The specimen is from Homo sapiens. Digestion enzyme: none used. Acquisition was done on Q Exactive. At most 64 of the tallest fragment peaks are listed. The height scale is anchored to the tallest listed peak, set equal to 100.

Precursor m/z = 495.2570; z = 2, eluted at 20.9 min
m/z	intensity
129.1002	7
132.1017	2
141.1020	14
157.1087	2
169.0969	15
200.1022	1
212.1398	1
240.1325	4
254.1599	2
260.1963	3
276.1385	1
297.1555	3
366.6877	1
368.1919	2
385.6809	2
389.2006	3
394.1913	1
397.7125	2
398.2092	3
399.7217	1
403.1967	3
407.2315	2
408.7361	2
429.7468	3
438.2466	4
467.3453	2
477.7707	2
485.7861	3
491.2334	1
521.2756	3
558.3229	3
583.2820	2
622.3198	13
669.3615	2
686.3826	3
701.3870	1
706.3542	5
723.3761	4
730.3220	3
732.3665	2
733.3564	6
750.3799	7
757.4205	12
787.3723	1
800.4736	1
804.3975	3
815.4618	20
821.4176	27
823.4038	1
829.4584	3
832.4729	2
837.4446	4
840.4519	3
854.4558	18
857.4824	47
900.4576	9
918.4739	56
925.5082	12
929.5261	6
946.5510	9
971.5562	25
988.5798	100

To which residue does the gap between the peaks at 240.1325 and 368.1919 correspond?
Gap: 128.0594 | Match: glutamine (Q) | Residue mass: 128.0586

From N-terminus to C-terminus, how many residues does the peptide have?
Residues: 9.

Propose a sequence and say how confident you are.
APAQTNM[+15.9949]KL
ID confidence: 0.99

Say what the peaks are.
132.1017 (y1) | 260.1963 (y2) | 407.2315 (y3) | 521.2756 (y4) | 622.3198 (y5) | 750.3799 (y6) | 821.4176 (y7) | 918.4739 (y8) | 169.0969 (b2) | 240.1325 (b3) | 368.1919 (b4) | 583.2820 (b6) | 730.3220 (b7) | 558.3229 (y5-64) | 686.3826 (y6-64) | 732.3665 (y6-18) | 733.3564 (y6-17) | 366.6877 (y6-18^2) | 757.4205 (y7-64) | 804.3975 (y7-17) | 900.4576 (y8-18) | 141.1020 (a2) | 212.1398 (a3) | 297.1555 (int PAQ)

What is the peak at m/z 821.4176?
What appears at m/z 821.4176 is y7, namely the last 7 residues (AQTNMKL), charge 1+.

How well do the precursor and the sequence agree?
From the calculated m/z, 495.2579, an error of -1.7 ppm follows.

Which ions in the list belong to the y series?
y1, y2, y3, y4, y5, y6, y7 and y8.